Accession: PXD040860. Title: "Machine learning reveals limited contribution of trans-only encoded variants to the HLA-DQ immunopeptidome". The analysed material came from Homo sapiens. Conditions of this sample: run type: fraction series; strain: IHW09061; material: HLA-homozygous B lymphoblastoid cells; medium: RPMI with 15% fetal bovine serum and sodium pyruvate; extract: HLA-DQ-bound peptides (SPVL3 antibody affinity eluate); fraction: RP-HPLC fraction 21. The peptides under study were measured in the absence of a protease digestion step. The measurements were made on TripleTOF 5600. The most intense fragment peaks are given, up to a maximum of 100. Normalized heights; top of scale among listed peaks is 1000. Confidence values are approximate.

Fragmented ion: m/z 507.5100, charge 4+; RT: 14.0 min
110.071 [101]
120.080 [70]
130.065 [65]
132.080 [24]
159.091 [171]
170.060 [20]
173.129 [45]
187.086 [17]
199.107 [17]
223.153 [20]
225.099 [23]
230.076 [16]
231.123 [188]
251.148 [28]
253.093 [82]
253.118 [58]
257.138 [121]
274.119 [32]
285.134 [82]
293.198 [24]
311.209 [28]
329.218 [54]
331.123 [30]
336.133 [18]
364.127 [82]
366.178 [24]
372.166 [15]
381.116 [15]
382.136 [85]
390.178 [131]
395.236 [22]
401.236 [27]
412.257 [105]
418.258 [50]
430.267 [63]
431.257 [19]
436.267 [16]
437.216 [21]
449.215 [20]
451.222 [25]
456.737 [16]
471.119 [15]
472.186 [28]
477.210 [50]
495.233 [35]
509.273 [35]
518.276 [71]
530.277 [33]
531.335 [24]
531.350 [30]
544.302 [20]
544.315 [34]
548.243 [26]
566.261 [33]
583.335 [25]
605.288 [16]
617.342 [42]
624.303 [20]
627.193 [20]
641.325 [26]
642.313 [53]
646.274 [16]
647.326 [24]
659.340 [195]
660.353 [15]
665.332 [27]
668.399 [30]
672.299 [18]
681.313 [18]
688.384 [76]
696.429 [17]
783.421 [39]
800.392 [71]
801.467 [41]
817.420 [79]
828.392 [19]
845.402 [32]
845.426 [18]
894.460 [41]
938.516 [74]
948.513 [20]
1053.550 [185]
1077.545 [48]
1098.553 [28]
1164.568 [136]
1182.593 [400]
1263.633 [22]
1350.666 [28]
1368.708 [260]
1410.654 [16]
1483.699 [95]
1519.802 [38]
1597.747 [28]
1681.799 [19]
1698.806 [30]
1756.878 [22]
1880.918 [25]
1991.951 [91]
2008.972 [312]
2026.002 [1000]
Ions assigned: 253.118 [y2 +FS]; 390.178 [y3 +H]; 518.276 [y4 +K]; 617.342 [y5 +V]; 688.384 [y6 +A]; 801.467 [y7 +L]; 401.236 [y7++]; 938.516 [y8 +H]; 1053.550 [y9 +D]; 1182.593 [y10 +E]; 1483.699 [y12 +DW]; 495.233 [y12+++]; 1597.747 [y13 +N]; 1698.806 [y14 +T]; 329.218 [b3 +KSL]; 430.267 [b4 +T]; 544.315 [b5 +N]; 659.340 [b6 +D]; 845.426 [b7 +W]; 1410.654 [b12]; 641.325 [b16+++]; 372.166 [y3-H2O]; 1164.568 [y10-H2O]; 1350.666 [y11-H2O]; 1681.799 [y14-NH3]; 1880.918 [y16-H2O]; 199.107 [b2-NH3]; 311.209 [b3-H2O]; 412.257 [b4-H2O]; 642.313 [b6-NH3]; 828.392 [b7-NH3]; 1756.878 [b15-H2O]; 817.420 [a7]; 223.153 [internal-HL-CO]; 225.099 [internal-DH-CO]; 230.076 [internal-ND]; 251.148 [internal-HL]; 253.093 [internal-DH]; 257.138 [internal-HF-CO]; 285.134 [internal-HF]; 331.123 [internal-TND]; 364.127 [internal-EDH-H2O]; 366.178 [internal-DHL]; 382.136 [internal-EDH]; 436.267 [internal-AVKH]; 437.216 [internal-DHLA]; 110.071 [imm(H)]; 120.080 [imm(F)]; 159.091 [imm(W)]; 660.353 [b6 isotope]
Candidates, best first:
  KSLTNDWEDHLAVKHFS - very strong
Modified residues: none
Formula: C91H135N25O28
Monoisotopic mass: 2025.9908 Da
Intensity explained: 51%
Backbone bonds with an ion: 14 of 16
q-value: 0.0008